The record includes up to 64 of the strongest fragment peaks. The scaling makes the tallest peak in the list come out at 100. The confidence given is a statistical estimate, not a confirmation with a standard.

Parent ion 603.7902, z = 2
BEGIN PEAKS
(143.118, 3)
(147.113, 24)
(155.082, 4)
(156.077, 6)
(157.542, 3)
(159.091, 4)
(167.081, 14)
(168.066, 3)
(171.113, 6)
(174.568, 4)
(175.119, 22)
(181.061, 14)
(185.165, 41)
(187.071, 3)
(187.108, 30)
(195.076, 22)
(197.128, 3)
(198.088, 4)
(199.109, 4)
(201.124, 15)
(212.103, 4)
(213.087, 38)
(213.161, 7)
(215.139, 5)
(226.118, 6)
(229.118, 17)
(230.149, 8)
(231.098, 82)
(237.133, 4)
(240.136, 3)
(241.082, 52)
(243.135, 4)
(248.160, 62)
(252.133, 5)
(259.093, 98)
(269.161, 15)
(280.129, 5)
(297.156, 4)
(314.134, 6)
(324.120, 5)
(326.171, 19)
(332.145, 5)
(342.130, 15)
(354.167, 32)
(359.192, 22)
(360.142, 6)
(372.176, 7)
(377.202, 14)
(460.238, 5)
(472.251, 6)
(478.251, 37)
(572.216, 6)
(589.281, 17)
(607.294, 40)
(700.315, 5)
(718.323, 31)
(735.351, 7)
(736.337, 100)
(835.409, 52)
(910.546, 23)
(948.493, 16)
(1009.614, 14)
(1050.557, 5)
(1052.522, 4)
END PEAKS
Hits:
* EELVEETQ[Deamidated]TK (confident, 99%)
Mods: deamidation on Q8
Formula: C50H83N11O23
Precursor error: -0.4 ppm
Share of listed intensity explained: 71%
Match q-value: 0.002
Protein's organism: Equus caballus
Precursor neutral mass: 1205.566 Da
What each peak is:
mz,ion
147.113,y1
248.160,y2
377.202,y3
478.251,y4
607.294,y5
736.337,y6
835.409,y7
948.493,y8
259.093,b2
372.176,b3
230.149,y2-H2O
359.192,y3-H2O
460.238,y4-H2O
589.281,y5-H2O
718.323,y6-H2O
241.082,b2-H2O
354.167,b3-H2O
231.098,a2
185.165,int. LV-CO
201.124,int. VE-CO
213.161,int. LV
215.139,int. EL-CO
229.118,int. VE
243.135,int. EL
314.134,int. TQ[Deamidated]T-H2O
332.145,int. TQ[Deamidated]T
342.130,int. EET-H2O
360.142,int. EET

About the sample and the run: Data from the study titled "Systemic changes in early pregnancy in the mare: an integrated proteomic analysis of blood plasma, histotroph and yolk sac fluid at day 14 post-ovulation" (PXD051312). The origin of the sample is Equus caballus. Plasma lysed in Na2CO3 with inhibitors, sonicated, urea/thiourea denatured, reduced (DTT), alkylated (iodoacetamide), Lys-C/trypsin digested, lipids precipitated with formic acid, desalted; processed in batches of 12; LC-MS/MS on Orbitrap (Exactive Plus / Exploris 480). Digestion enzyme: trypsin. These are HCD spectra.